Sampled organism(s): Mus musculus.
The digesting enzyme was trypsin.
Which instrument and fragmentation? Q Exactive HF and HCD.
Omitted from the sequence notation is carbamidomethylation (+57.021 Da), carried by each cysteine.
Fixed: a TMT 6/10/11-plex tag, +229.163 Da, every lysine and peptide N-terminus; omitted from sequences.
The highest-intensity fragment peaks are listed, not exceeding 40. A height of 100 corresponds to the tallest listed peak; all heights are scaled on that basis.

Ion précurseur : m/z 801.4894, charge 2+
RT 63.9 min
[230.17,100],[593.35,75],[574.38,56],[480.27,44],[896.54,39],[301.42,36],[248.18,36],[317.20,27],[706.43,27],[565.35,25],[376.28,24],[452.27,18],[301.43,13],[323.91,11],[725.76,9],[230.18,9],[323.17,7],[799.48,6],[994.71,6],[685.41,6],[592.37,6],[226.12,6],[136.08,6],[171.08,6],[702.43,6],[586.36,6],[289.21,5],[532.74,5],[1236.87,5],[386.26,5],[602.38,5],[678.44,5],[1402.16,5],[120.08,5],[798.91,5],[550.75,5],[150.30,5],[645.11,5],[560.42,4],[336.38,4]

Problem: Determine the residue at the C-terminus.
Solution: Lysine (K).

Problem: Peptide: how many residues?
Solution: The peptide is 10 residues long.

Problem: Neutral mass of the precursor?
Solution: The calculation (m/z − 1.00728) × 2 returns 1600.964 Da.

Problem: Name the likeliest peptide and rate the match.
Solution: SYLLPPQPTK
ID confidence: firm
Close rivals: -

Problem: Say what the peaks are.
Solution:
230.17 intact tag
593.35 b3
574.38 y3
480.27 b2
896.54 y6
317.20 b1
706.43 b4
565.35 a3
376.28 y1
452.27 a2
323.17 internal PPQ
799.48 y5
685.41 y4-NH3
226.12 internal PQ
136.08 imm(Y)
702.43 y4
289.21 a1
678.44 a4

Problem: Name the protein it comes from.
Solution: Calcipressin-3 (Rcan3, Q9JKK0), residues 134 to 143.

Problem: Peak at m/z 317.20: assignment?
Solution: At m/z 317.20 the ion is b1, which denotes the first residue (S), charge 1+.